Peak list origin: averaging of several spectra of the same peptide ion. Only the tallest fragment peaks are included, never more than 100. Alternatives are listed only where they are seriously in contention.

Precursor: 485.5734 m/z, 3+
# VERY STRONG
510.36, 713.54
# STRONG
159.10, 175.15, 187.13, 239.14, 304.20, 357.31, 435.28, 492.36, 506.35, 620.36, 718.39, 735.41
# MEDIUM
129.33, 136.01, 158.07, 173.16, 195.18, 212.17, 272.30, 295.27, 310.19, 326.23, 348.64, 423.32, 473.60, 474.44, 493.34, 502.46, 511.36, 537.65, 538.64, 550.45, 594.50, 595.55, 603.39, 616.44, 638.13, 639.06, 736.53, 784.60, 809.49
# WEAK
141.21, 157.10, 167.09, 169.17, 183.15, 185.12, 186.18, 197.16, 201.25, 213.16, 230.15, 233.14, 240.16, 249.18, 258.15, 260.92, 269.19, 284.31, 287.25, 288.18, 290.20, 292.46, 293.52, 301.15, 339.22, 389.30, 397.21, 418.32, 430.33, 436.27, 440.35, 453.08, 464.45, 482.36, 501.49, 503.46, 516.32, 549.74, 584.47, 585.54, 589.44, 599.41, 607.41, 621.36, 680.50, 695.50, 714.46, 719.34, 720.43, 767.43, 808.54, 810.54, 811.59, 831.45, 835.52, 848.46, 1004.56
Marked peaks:
175.15  y1 +R
304.20  y2 +E
435.28  y3 +M
506.35  y4 +A
620.36  y5 +N
735.41  y6 +D
848.46  y7 +L
473.60  y8 2+ +P
239.14  b2 +TH
310.19  b3 +A
423.32  b4 +L
212.17  b4 2+
510.36  b5 +S
607.41  b6 +P
835.52  b8 +LD
287.25  y2-NH3
831.45  y7-NH3
492.36  b5-H2O
295.27  b6-H2O 2+
482.36  a5
436.27  y3 13C
493.34  b5-H2O 13C
511.36  b5 13C
621.36  y5 13C
736.53  y6 13C
Possible peptides:
1) THALSPLDNAMER (prob. 0.99)
Formula: C60H99N19O21S
Monoisotopic mass: 1453.6984 Da
Order taken from the database: T1-H2

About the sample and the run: Sample source (organism): Zea mays. Dissociation method: HCD. Fragment m/z values are accurate only to about 0.5.